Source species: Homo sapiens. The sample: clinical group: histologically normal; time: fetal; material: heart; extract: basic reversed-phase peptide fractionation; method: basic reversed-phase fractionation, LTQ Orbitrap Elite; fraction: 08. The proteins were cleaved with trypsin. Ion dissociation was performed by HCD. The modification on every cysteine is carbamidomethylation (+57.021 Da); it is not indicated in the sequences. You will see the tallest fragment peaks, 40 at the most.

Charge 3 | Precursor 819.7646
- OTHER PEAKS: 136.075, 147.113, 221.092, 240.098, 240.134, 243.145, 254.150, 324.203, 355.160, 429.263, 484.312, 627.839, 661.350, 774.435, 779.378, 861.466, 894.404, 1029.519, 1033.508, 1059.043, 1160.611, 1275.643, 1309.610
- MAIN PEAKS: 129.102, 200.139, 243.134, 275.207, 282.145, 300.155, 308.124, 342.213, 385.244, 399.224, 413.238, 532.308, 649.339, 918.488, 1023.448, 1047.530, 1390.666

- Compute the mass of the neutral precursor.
  Multiplying (m/z − 1.00728) by 3 gives a neutral mass of 2456.272 Da.

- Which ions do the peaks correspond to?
  y1 +K 147.113
y2 +K 275.207
y4 +QE 532.308
y5 +E 661.350
y6 +L 774.435
y7 +S 861.466
y8 +G 918.488
y9 +E 1047.530
y10 +L 1160.611
y11 +D 1275.643
y12 +D 1390.666
b2 +(+43.01)-AK 243.145
b3 +V 342.213
b11²⁺ 649.339
y1-H2O 129.102
y9-H2O 1029.519
b3-H2O 324.203
int. LE 243.134
int. LEG-H2O 282.145
int. LEG 300.155

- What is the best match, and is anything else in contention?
  (+43.01)-AKVKLEQQVDDLEGSLEQEKK, 99%